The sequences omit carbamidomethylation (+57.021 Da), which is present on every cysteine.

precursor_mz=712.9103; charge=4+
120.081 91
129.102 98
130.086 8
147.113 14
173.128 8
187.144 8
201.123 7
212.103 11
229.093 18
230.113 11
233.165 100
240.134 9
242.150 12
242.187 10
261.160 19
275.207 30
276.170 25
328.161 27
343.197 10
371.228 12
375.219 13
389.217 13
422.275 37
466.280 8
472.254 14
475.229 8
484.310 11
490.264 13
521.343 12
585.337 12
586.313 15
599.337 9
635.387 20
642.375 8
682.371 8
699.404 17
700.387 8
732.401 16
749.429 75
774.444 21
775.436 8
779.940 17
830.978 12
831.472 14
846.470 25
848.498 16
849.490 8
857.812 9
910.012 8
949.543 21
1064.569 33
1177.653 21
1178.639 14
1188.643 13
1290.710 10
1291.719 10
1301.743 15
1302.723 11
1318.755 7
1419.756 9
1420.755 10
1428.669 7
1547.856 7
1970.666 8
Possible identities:
  FLQTIKDIASAIKELLDTVNNVFKK | 0.99
PTMs: none
Molecular formula: C131H218N32O38
Monoisotopic mass: 2847.6110 Da
Mass error: +0.4 ppm
Taxon: Homo sapiens
Observed mass: 2847.612 Da
Order not shown by the fragments: F1-L2, I5-D7, I8-A9, S10-A11, K13-E14
Peak assignments: y1 = 147.113, y2 = 275.207, y3 = 422.275, y4 = 521.343, y5 = 635.387, y6 = 749.429, y6 2+ = 375.219, y7 = 848.498, y8 = 949.543, y9 = 1064.569, y10 = 1177.653, y13 2+ = 774.444, y14 2+ = 830.978, y16 2+ = 910.012, b2 = 261.160, b3 = 389.217, b4 = 490.264, b7 = 846.470, b12 = 1301.743, b14 2+ = 779.940, y1-H2O = 129.102, y1-NH3 = 130.086, y6-NH3 = 732.401, y7-NH3 = 831.472, b4-H2O = 472.254, b5-H2O = 585.337, b12-H2O 2+ = 642.375, a2 = 233.165, int(TV-CO) = 173.128, int(TV) = 201.123, int(QT-H2O) = 212.103, int(NN) = 229.093, int(QT) = 230.113, int(LQ) = 242.150, int(IK) = 242.187, int(FK) = 276.170, int(VNN) = 328.161, int(LQT) = 343.197, int(IKE) = 371.228, int(NNVF) = 475.229, int(IKEL) = 484.310, imm F = 120.081

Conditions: This one is from Homo sapiens. Sample conditions: clinical group: histologically normal; time: adult; material: B cells; extract: SDS-PAGE gel protein fractionation; method: gel fractionation, LTQ Orbitrap Elite; fraction: 19. Proteins were cut into peptides with trypsin. Fragmentation method: HCD.